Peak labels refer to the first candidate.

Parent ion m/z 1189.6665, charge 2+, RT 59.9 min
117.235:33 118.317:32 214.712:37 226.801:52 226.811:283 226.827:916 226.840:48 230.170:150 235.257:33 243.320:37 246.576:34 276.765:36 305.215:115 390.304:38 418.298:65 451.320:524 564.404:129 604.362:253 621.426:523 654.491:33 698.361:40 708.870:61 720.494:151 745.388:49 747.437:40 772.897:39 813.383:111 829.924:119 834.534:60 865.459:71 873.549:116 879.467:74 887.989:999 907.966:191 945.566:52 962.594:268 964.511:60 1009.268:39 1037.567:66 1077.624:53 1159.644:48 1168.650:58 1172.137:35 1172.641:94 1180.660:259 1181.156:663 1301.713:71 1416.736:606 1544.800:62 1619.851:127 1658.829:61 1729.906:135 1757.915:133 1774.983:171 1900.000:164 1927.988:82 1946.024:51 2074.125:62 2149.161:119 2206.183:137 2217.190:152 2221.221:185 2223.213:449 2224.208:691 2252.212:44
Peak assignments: y1 +K[+304.2071] = 451.320, y2 +I = 564.404, y3 +G = 621.426, y4 +V = 720.494, y5 +N = 834.534, y6 +Q = 962.594, y7 +D = 1077.624, y13 = 1774.983, y13²⁺ = 887.989, b1 +[+304.2071]-L = 418.298, b3 +AD = 604.362, b5 +LR = 873.549, b9 = 1301.713, b10 +D = 1416.736, b10²⁺ = 708.870, b11 +Q = 1544.800, b11²⁺ = 772.897, b12 +N = 1658.829, b12²⁺ = 829.924, b13 +V = 1757.915, b13²⁺ = 879.467, b14²⁺ +G = 907.966, b15²⁺ +I = 964.511, y6-NH3 = 945.566, a1 = 390.304, a13 = 1729.906, precursor-H2O²⁺ = 1180.660, precursor-NH3²⁺ = 1181.156, cleaved tag = 305.215
Putative peptide: [+304.2071]-LADLRGQNEDQNVGIK[+304.2071] (0.99)
PTMs: a TMTpro tag on the N-terminus and a TMTpro tag on K16
Elemental formula: C89[13C]14H174N26[15N]4O33
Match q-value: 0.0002

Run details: Digest: trypsin. Analysis was carried out on Orbitrap Fusion Lumos.